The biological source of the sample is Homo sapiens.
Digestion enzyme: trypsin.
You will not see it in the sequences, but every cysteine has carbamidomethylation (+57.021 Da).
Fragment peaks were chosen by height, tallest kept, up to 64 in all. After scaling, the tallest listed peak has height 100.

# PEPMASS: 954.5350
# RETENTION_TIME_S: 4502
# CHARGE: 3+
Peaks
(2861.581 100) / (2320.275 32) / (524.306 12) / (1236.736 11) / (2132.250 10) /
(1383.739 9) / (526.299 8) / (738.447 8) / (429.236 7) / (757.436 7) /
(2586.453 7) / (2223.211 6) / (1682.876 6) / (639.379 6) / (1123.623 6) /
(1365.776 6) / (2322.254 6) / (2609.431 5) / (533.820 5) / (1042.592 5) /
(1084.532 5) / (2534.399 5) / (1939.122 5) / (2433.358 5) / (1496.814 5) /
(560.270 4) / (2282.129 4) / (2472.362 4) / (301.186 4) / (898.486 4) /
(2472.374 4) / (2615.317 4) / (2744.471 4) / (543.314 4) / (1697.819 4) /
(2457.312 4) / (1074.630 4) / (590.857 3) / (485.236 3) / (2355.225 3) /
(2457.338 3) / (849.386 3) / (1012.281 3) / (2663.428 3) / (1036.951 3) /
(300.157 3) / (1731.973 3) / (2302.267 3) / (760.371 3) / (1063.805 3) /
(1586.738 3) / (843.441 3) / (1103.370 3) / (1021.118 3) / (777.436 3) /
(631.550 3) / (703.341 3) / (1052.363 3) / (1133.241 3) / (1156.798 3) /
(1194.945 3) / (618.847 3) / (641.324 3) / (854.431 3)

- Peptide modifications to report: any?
  No, there is none to report.

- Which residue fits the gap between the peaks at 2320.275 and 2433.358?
  The spacing of 113.083 matches leucine or isoleucine (L/I), whose residue mass is 113.084.

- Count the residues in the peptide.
  It contains 25 residues.

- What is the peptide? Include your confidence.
  VVETLPHFISPYLEGILSQVIHLEK (99%)

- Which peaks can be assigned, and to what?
  2861.581 -> p, 2320.275 -> y_20, 524.306 -> b_5-18, 1236.736 -> y_11, 1383.739 -> b_12, 526.299 -> y_4, 738.447 -> y_6, 429.236 -> b_4, 2586.453 -> b_23, 2223.211 -> b_20, 1682.876 -> b_15, 639.379 -> b_6, 1123.623 -> b_10, 1365.776 -> y_12, 533.820 -> y_9^2, 2534.399 -> y_22, 1939.122 -> y_17, 2433.358 -> y_21, 1496.814 -> b_13, 560.270 -> internal PYLEG, 898.486 -> b_16^2, 2744.471 -> y_24-18, 2663.428 -> y_23, 300.157 -> internal LEG, 2302.267 -> y_20-18

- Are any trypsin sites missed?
  Missed sites: 0.

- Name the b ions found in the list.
  b4, b6, b10, b12, b13, b15, b16, b20 and b23.

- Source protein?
  HEAT repeat-containing protein 1 (HEATR1, Q9H583), residues 1767 to 1791.